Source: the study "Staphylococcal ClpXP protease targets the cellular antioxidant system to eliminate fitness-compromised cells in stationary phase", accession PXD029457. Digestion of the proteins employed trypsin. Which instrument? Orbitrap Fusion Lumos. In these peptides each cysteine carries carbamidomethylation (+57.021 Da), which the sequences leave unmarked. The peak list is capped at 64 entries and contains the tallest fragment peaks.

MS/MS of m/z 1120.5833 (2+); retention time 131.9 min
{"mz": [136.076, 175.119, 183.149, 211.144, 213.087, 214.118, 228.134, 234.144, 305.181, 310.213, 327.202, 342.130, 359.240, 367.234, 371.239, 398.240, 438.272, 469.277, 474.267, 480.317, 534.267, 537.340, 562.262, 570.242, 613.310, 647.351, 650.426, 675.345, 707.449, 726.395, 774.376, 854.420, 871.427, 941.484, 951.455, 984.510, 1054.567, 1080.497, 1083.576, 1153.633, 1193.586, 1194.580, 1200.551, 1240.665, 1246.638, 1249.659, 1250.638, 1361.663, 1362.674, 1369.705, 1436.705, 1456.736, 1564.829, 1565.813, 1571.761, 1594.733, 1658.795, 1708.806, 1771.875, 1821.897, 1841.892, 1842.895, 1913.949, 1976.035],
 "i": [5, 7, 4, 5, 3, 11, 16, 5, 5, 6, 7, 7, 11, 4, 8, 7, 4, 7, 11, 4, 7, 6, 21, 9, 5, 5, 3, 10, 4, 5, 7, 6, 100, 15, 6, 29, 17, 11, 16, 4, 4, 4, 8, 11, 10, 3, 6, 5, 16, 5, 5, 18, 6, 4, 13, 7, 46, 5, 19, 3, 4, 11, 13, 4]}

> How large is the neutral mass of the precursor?
2239.152 Da, i.e. (m/z − 1.00728) × 2.

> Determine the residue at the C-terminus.
Arginine (R).

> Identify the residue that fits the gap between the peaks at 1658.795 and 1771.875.
The spacing comes out at 113.080. That corresponds to leucine or isoleucine (L/I), residue mass 113.084.

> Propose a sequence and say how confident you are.
NVIAALSDSESVLSQLFQYR (prob. 0.99)

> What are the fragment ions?
y1 +R 175.119, y4 +FQY 613.310, y5 +L 726.395, y7 +SQ 941.484, y8 +L 1054.567, y9 +V 1153.633, y10 +S 1240.665, y11 +E 1369.705, y12 +S 1456.736, y13 +D 1571.761, y14 +S 1658.795, y15 +L 1771.875, y16 +A 1842.895, y17 +A 1913.949, b2 +NV 214.118, b3 +I 327.202, b4 +A 398.240, b5 +A 469.277, b9-17 854.420, Imm-Y 136.076

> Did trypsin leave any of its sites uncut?
None were missed.